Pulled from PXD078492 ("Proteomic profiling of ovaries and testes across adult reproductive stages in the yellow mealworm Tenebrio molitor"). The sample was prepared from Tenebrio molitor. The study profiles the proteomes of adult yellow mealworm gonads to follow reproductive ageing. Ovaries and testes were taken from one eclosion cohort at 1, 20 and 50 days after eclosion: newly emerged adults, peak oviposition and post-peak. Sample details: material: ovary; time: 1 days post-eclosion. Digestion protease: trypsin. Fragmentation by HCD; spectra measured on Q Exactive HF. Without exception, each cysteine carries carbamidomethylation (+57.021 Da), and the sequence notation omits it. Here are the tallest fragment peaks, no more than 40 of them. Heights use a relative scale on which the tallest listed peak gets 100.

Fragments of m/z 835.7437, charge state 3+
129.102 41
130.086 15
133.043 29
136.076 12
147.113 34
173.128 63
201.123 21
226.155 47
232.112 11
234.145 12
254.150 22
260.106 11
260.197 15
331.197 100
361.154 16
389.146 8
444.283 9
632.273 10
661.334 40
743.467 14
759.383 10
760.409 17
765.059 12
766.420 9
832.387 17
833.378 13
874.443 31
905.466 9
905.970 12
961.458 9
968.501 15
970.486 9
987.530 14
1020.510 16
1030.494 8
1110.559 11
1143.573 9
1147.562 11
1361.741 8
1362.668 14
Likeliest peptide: TVCVEKDPTLGGTCLNVGCIPSK, 99%
Chemical formula: C104H177N29O36S3 | Calculated monoisotopic mass: 2504.2073 Da | Mass error: +0.8 ppm | Intensity explained: 68% | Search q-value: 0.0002 | Protein: Dihydrolipoyl dehydrogenase (GEV33_007518, A0A8J6LIR6) | Residues: 56-78 | Neutral mass: 2504.209 Da
Marked peaks:
y(3)	331.197
a(2)	173.128
y(1)-18	129.102
y(6)	661.334
y(1)	147.113
y(8)	874.443
Imm-C(cam)	133.043
b(2)	201.123
y(7)	760.409
b(7)	832.387
b(3)	361.154
y(1)-17	130.086
y(9)	987.530
y(13)	1362.668
y(2)	234.145
int VC	260.106
y(10)	1147.562
int VC-28	232.112
b(10)	1143.573
y(4)	444.283
b(9)	1030.494
int CVE	389.146